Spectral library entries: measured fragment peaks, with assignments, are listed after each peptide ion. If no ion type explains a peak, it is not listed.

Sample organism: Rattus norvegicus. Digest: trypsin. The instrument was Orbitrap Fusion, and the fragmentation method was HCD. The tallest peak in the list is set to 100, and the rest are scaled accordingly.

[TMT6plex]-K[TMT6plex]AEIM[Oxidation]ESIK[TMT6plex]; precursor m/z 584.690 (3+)
230.170 100 cleaved tag
294.218 8 b1++
344.213 8 y4-H2O++
376.276 45 y1+
394.258 63 b3++
450.800 11 b4++
489.360 10 y2+
563.358 93 precursor-CH4SO+++
576.393 14 y3+
687.420 6 y4-H2O+
705.434 11 y4+
787.508 7 b3+
788.471 10 y5-CH4SO+
901.557 8 y6-CH4SO+
Match confidence: near certain

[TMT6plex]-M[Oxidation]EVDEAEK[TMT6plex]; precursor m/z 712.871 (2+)
230.171 48 cleaved tag
376.278 21 y1+
377.208 2 b1+
442.252 19 b2-CH4SO+
487.310 3 y2-H2O+
505.321 10 y2+
506.250 2 b2+
541.321 8 b3-CH4SO+
558.347 2 y3-H2O+
576.358 15 y3+
656.348 32 b4-CH4SO+
680.874 100 precursor-CH4SO++
687.390 4 y4-H2O+
705.401 19 y4+
720.347 2 b4+
785.391 16 b5-CH4SO+
820.428 11 y5+
849.389 1 b5+
856.428 10 b6-CH4SO+
919.496 8 y6+
985.471 11 b7-CH4SO+
1030.528 3 y7-H2O+
1048.540 8 y7+
Match confidence: near certain

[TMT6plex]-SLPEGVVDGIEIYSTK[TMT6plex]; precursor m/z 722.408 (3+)
136.075 26 Imm-Y
143.118 10 GI-CO internal
171.112 6 GI internal
227.102 14 PE internal
230.170 100 cleaved tag
272.124 13 VDG internal
317.202 15 b1+
376.276 58 y1+
402.292 7 a2+
430.286 48 b2+
477.324 32 y2+
564.356 56 y3+
628.387 13 a4+
656.382 21 b4+
709.407 7 y4-H2O+
713.403 90 b5+
727.419 72 y4+
784.476 29 a6+
794.460 7 b6-H2O+
812.472 81 b6+
840.502 30 y5+
911.540 17 b7+
969.544 17 y6+
1026.566 19 b8+
1083.587 58 b9+
1196.671 7 b10+
1325.715 8 b11+
Match confidence: near certain

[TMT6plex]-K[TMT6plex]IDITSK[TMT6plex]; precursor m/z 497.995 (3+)
230.170 60 cleaved tag
294.218 15 b1++
350.760 4 b2++
376.276 15 y1+
408.273 100 b3++
463.308 19 y2+
464.815 4 b4++
515.340 5 b5++
546.346 2 y3-H2O+
559.433 2 a1+
564.356 24 y3+
587.429 6 b1+
677.440 22 y4+
792.467 11 y5+
815.540 16 b3+
905.551 10 y6+
928.625 2 b4+
1029.670 2 b5+
Match confidence: near certain